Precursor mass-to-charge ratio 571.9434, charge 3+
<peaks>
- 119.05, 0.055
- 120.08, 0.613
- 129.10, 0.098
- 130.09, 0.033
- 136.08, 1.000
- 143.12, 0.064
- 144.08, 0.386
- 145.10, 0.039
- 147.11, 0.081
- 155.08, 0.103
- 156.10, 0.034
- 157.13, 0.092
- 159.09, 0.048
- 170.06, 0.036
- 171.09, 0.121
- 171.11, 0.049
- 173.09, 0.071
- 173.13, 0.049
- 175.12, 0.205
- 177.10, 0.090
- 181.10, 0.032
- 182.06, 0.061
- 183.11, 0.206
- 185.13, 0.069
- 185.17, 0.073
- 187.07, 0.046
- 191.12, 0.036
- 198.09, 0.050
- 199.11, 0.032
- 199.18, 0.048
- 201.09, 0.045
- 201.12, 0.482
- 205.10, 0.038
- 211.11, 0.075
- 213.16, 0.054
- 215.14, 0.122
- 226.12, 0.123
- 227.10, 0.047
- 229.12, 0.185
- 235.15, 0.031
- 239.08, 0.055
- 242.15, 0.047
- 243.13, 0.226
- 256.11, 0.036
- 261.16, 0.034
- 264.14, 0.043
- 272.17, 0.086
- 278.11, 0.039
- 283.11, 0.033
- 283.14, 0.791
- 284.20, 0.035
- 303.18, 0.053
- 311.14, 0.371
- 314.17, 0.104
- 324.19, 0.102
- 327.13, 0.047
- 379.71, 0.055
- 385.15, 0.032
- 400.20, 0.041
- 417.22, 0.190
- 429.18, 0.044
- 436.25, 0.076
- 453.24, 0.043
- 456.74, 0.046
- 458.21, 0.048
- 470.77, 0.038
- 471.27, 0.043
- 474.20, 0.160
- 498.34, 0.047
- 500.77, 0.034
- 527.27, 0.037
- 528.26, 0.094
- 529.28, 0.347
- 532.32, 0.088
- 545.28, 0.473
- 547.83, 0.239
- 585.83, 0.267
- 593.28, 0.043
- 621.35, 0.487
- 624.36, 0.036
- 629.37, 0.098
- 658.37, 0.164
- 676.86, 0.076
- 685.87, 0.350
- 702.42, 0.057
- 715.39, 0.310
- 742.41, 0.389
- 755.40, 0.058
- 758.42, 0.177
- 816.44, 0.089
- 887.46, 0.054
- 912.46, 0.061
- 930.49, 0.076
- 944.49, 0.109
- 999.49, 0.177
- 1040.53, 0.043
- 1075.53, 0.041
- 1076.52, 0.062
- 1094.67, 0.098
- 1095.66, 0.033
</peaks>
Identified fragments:
136.08 immonium Y
283.14 a2
120.08 immonium F
545.28 y4
311.14 b2
715.39 y6
175.12 y1
417.22 y3
658.37 y5
474.20 b3
528.26 y4-NH3
816.44 y7
1076.52 y9-NH3
912.46 y8-H2O
303.18 y2
458.21 FYF internal
456.74 y8-H2O(2+)
400.20 y3-NH3
1075.53 y9-H2O
527.27 y4-H2O
Potential peptides:
  YFYFYNTGLQNQR (confidence 99%)
Modified residues: none | Intensity explained: 38% | Backbone bonds with an ion: 9 of 12 | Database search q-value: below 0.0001 | Source protein: Prolyl endopeptidase (Prep, Q9QUR6) | Location: 86-98 | Residues the ladder does not order: Y1-F2, F4-N6

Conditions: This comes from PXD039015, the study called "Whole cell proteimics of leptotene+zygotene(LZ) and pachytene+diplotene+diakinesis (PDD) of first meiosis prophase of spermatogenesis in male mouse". The biological source of the sample is Mus musculus. The proteins were cleaved with trypsin. Instrument = Q Exactive Plus; fragmentation = HCD.